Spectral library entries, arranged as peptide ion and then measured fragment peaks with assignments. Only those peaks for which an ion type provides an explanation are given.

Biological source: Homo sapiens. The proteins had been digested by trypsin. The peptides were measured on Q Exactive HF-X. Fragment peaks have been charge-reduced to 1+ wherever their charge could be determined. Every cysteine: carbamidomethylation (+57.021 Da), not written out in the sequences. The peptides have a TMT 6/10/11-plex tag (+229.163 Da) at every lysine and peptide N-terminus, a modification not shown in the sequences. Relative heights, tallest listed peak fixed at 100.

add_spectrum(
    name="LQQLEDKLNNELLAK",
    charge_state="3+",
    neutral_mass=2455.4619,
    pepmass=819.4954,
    mz=np.array([230.171,315.260,343.255,376.277,447.314,471.315,560.399,673.483,712.457,802.526,841.501,916.570,956.528,1030.612,1313.788,1398.876,1426.871,1500.958,1540.915,1654.956,1756.006,1784.000,1858.112,1897.087,2010.172,2456.479]),
    i=np.array([100.0,12.4,19.0,32.7,23.0,12.7,13.6,9.6,5.5,3.9,5.4,4.0,17.0,5.4,10.1,4.1,4.2,19.0,7.3,9.5,8.4,18.8,3.7,9.7,7.6,71.9]),
    annotation=["tag ion","a1+","b1+","y1+","y2+","b2+","y3+","y4+","b4+","y5+","b5+","y6+","b6+","y7+","b7+","a8+","b8+","y9+","b9+","b10+","a11+","b11+","y12+","b12+","b13+","p+"]
)
Match probability: 0.99

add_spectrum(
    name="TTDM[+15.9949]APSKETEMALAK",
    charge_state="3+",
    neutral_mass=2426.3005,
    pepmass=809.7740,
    mz=np.array([230.171,303.224,331.219,376.277,447.314,519.299,547.294,560.399,630.330,631.437,701.369,762.476,891.521,992.567,1121.609,1242.712,1371.754,1461.842,1472.807,1478.871,1601.846,1662.953,1732.880,1733.997,1803.924,1817.030,1917.010,2033.102]),
    i=np.array([100.0,6.3,12.8,42.7,20.0,17.1,40.8,13.2,6.0,12.1,11.3,10.7,5.5,7.6,6.2,5.6,9.4,42.5,6.4,6.3,13.0,52.2,10.4,11.6,16.5,22.8,11.0,6.1]),
    annotation=["tag ion","a1+","b1+","y1+","y2+","a3+","b3+","y3+","b4-CH4SO+","y4+","b5-CH4SO+","y5+","y6+","y7+","y8+","b8-CH4SO+","b9-CH4SO+","y9-NH3+","b10-CH4SO+","y9+","b11-CH4SO+","y11+","b12-CH4SO+","y12+","b13-CH4SO+","y13-CH4SO+","b14-CH4SO+","y15-CH4SO+"]
)
Match probability: 0.99

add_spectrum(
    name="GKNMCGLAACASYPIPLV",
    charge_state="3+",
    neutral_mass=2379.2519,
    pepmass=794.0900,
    mz=np.array([133.043,136.076,183.150,211.145,230.171,231.171,232.076,328.224,1049.566,1106.588,1191.677,1219.671,1262.716,1290.710,1361.747,1493.783,1521.778,1592.815,1651.853,1661.837,1679.848,1824.898]),
    i=np.array([8.7,42.1,100.0,71.4,73.9,17.6,6.4,57.9,6.8,23.0,20.0,49.5,5.2,69.5,59.6,30.8,42.9,23.7,9.7,62.9,27.7,6.7]),
    annotation=["imm(C(cam))","imm(Y)","int. PI-CO","int. PI","tag ion","y2+","int. AC","y3+","b5+","b6+","a7+","b7+","a8+","b8+","b9+","a10+","b10+","b11+","a12+","b12-H2O+","b12+","b13-H2O+"]
)
Match probability: 0.99

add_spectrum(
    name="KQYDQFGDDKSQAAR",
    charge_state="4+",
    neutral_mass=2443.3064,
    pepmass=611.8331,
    mz=np.array([101.071,112.087,120.081,158.093,175.119,229.130,230.171,246.157,294.218,559.435,577.287,687.493,715.489,850.558,889.543,993.579,1004.570,1121.648,1250.700,1434.731]),
    i=np.array([5.9,10.5,12.7,22.6,65.6,4.3,100.0,4.3,4.4,11.6,7.3,5.8,6.3,6.3,10.5,36.2,8.2,13.0,6.7,4.2]),
    annotation=["imm(Q)","imm(R-NH3)","imm(F)","y1-NH3+","y1+","y2-NH3+","tag ion","y2+","b1++","a1+","y13+++","a2+","b2+","a3+","y6+","b4+","y7+","b5+","b6-H2O+","y11-NH3+"]
)
Match probability: 0.99

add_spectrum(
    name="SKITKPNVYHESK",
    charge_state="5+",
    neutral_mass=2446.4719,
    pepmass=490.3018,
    mz=np.array([102.055,110.072,136.076,212.104,230.171,267.110,376.277,463.309,574.343,592.352,646.467,674.462,729.411,759.552,787.547,1217.857,1245.854,1428.955,1456.950,1528.024,1556.019,1691.089,1719.083]),
    i=np.array([3.6,62.5,28.1,4.3,40.6,2.5,23.5,36.8,5.3,34.5,3.1,4.1,21.3,5.0,6.1,4.5,31.7,14.3,100.0,77.8,64.4,30.5,34.0]),
    annotation=["imm(E)","imm(H)","imm(Y)","int. PN","tag ion","int. HE","y1+","y2+","y3-H2O+","y3+","a2+","b2+","y4+","a3+","b3+","a5+","b5+","a7+","b7+","a8+","b8+","a9+","b9+"]
)
Match probability: 0.99